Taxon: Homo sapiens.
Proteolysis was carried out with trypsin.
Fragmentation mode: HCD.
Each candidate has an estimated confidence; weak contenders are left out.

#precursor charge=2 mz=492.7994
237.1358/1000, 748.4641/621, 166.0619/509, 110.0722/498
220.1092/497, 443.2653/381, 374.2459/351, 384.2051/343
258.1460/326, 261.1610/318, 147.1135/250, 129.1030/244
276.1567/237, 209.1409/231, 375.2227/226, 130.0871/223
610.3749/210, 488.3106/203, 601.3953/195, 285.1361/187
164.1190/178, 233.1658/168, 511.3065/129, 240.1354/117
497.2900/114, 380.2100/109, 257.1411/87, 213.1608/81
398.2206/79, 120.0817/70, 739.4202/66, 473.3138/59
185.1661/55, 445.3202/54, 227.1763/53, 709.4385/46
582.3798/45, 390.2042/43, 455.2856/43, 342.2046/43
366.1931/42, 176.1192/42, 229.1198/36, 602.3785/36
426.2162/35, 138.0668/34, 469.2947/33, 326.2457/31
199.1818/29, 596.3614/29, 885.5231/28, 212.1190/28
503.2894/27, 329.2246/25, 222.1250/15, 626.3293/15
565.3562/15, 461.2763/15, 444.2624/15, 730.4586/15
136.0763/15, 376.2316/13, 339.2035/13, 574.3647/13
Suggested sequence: VHFILVEK
Estimated confidence: near certain, 99%
Not ruled out: nothing close
PTMs: none
Chemical formula: C48H77N11O11
Calculated mass: 983.5804 Da
Precursor error: +3.9 ppm
Share of listed intensity explained: 79%
Cleavages seen: 7 of 7
Organism: Homo sapiens
Measured neutral mass: 983.584 Da
Order not shown by the fragments: none
Fragment assignments:
237.1358/1000 b2, 748.4641/621 y6, 166.0619/509 unknown, 110.0722/498 H immonium
220.1092/497 unknown, 443.2653/381 y7++, 374.2459/351 internal FIL, 384.2051/343 b3
258.1460/326 y2-H2O, 261.1610/318 internal FI, 147.1135/250 y1, 129.1030/244 y1-H2O
276.1567/237 y2, 209.1409/231 a2, 375.2227/226 y3, 130.0871/223 y1-NH3
610.3749/210 b5, 488.3106/203 y4, 601.3953/195 y5, 285.1361/187 internal HF
164.1190/178 unknown, 233.1658/168 internal FI-CO, 511.3065/129 internal HFIL, 240.1354/117 unknown
497.2900/114 b4, 380.2100/109 unknown, 257.1411/87 internal HF-CO, 213.1608/81 internal LV
398.2206/79 internal HFI, 120.0817/70 F immonium, 739.4202/66 unknown, 473.3138/59 internal FILV
185.1661/55 internal LV-CO, 445.3202/54 unknown, 227.1763/53 internal IL, 709.4385/46 b6
582.3798/45 a5, 390.2042/43 unknown, 455.2856/43 internal ILVE, 342.2046/43 internal LVE
366.1931/42 b3-H2O, 176.1192/42 unknown, 229.1198/36 internal VE, 602.3785/36 unknown
426.2162/35 unknown, 138.0668/34 unknown, 469.2947/33 a4, 326.2457/31 internal ILV
199.1818/29 internal IL-CO, 596.3614/29 unknown, 885.5231/28 y7, 212.1190/28 unknown
503.2894/27 unknown, 329.2246/25 unknown, 222.1250/15 unknown, 626.3293/15 unknown
565.3562/15 unknown, 461.2763/15 unknown, 444.2624/15 unknown, 730.4586/15 y6-H2O
136.0763/15 unknown, 376.2316/13 unknown, 339.2035/13 unknown, 574.3647/13 unknown